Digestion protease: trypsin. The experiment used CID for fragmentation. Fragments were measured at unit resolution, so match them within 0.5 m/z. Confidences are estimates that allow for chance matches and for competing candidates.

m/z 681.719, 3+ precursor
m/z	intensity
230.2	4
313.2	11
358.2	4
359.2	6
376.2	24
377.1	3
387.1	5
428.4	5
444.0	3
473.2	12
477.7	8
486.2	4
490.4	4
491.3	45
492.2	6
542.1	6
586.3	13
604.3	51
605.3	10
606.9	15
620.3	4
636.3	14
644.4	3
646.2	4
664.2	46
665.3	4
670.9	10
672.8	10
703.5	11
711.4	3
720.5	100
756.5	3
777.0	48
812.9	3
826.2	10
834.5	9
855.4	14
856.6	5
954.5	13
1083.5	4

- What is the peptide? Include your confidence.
  (tmt)-EPTQAVVEEQVLDK(tmt) (confidence 99%)

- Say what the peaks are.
  720.5 b(11)++; 604.3 y(3); 777.0 b(12)++; 491.3 y(2); 376.2 y(1); 606.9 b(9)++; 855.4 b(6); 954.5 b(7); 473.2 y(2)-H2O; 703.5 y(4); 670.9 b(10)++ or y(10)-H2O++; 605.3 y(3) M+1; 477.7 b(7)++; 359.2 b(1); 492.2 y(2) M+1; 358.2 y(1)-H2O; 1083.5 b(8); 711.4 b(11)-H2O++; 644.4 y(9)++; 756.5 b(5); 377.1 y(1) M+1

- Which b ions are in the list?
  b1, b5, b6, b7, b8, b9, b11 and b12.

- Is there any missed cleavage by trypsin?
  Zero.

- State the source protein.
  Band 4.1-like protein 2 (EPB41L2, O43491), residues 101 to 114.